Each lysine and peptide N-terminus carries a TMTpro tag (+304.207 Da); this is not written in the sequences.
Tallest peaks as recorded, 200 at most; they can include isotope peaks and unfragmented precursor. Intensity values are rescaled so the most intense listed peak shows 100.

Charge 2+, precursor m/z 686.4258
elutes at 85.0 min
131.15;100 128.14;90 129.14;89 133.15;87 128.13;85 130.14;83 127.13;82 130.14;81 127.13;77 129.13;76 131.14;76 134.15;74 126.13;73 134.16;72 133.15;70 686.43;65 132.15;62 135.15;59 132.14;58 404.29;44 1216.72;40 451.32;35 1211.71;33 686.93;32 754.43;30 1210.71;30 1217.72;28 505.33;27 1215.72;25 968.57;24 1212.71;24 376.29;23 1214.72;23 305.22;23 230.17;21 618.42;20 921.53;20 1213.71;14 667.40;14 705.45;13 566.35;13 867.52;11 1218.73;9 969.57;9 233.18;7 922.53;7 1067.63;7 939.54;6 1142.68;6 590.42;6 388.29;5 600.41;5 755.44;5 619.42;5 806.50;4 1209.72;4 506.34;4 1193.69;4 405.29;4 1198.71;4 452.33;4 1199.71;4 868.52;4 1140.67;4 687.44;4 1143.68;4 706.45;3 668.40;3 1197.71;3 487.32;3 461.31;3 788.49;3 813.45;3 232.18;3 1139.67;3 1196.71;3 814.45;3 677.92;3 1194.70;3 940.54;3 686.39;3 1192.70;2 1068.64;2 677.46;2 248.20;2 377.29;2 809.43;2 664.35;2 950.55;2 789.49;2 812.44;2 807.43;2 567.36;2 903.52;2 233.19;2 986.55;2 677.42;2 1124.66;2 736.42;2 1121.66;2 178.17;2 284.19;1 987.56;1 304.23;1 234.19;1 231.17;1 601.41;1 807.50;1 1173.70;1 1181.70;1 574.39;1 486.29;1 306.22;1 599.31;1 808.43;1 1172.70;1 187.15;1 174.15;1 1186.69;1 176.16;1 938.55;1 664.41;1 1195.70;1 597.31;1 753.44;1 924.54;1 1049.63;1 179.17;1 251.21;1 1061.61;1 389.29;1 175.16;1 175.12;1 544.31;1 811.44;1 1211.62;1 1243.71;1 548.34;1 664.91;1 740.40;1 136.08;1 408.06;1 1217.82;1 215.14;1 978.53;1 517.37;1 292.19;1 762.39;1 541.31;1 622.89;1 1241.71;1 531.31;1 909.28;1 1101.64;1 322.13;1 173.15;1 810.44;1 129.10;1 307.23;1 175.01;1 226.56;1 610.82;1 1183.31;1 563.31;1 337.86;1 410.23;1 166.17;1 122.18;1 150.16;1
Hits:
  VTLSTDK: secure
Modified residues: only the fixed ones
Formula: C48[13C]14H108N10[15N]4O19
Precursor mass error: +7.6 ppm
Backbone bonds with an ion: 6 of 6
Protein: Isoleucine--tRNA ligase, cytoplasmic (Iars1, Q8BU30)
Position in protein: 879-885
Assigned peaks:
- y1, 451.32
- y2, 566.35
- y3, 667.40
- y4, 754.43
- y5, 867.52
- y6, 968.57
- b1, 404.29
- b2, 505.33
- b3, 618.42
- b4, 705.45
- b5, 806.50
- b6, 921.53
- y2-H2O, 548.34
- y4-H2O, 736.42
- y6-H2O, 950.55
- b2-H2O, 487.32
- b3-H2O, 600.41
- b5-H2O, 788.49
- b6-H2O, 903.52
- a1, 376.29
- a3, 590.42
- a4, 677.46
- prec-H2O++, 677.42
- prec++, 686.43
- TL-CO internal, 187.15
- TL internal, 215.14
- cleaved tag, 305.22
- reporter, 126.13
- reporter, 127.13
- reporter, 127.13
- reporter, 128.13
- reporter, 128.14
- reporter, 129.13
- reporter, 129.14
- reporter, 130.14
- reporter, 130.14
- reporter, 131.14
- reporter, 131.15
- reporter, 132.14
- reporter, 132.15
- reporter, 133.15
- reporter, 133.15
- reporter, 134.15
- reporter, 134.16
- reporter, 135.15
- cleaved tag isotope, 306.22
- a1 isotope, 377.29
- b1 isotope, 405.29
- y1 isotope, 452.33
- b2 isotope, 506.34
- y2 isotope, 567.36
- b3-H2O isotope, 601.41
- b3 isotope, 619.42
- y3 isotope, 668.40
- prec++ isotope, 686.93
- b4 isotope, 706.45
- y4 isotope, 755.44
- b5-H2O isotope, 789.49
- b5 isotope, 807.50
- y5 isotope, 868.52
- b6 isotope, 922.53
- y6 isotope, 969.57

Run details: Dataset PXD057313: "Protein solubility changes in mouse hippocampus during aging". Biological source: Mus musculus. The study examines how protein solubility changes in the mouse hippocampus during aging, profiling soluble and insoluble protein fractions. Samples from different ages and fractions were labelled with 18-plex TMT, pooled, and fractionated by basic pH reverse phase chromatography, so each run holds all conditions. The protease here was trypsin. Instrument: Orbitrap Exploris 480; fragmentation: HCD.